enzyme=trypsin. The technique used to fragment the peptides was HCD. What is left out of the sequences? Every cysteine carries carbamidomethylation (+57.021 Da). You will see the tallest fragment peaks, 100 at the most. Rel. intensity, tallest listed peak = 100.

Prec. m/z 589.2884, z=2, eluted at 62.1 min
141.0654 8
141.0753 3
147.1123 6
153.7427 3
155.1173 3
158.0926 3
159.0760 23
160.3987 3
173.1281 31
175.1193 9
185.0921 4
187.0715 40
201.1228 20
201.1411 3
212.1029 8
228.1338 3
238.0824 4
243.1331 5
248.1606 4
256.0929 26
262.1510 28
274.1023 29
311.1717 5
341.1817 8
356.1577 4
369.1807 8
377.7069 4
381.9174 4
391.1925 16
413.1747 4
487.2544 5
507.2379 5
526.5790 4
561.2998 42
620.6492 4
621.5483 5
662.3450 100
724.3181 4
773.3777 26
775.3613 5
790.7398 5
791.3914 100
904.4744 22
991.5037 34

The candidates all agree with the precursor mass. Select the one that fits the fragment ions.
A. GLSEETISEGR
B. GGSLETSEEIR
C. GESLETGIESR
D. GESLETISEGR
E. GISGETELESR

C, that is, GESLETGIESR. Counting the matched b and y ions gives 4 for A, 1 for B, 10 for C, 8 for D and 3 for E.

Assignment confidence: almost certain
Peaks accounted for: y6 (662.3450), y7 (791.3914), y5 (561.2998), b2 (187.0715), y9 (991.5037), internal-SL-CO (173.1281), b3 (274.1023), y2 (262.1510), y7-H2O (773.3777), b3-H2O (256.0929), a2 (159.0760), y8 (904.4744), internal-SL (201.1228), y3 (391.1925), y1 (175.1193), b4-H2O (369.1807), internal-LE (243.1331), y4-NH3 (487.2544), y1-NH3 (158.0926)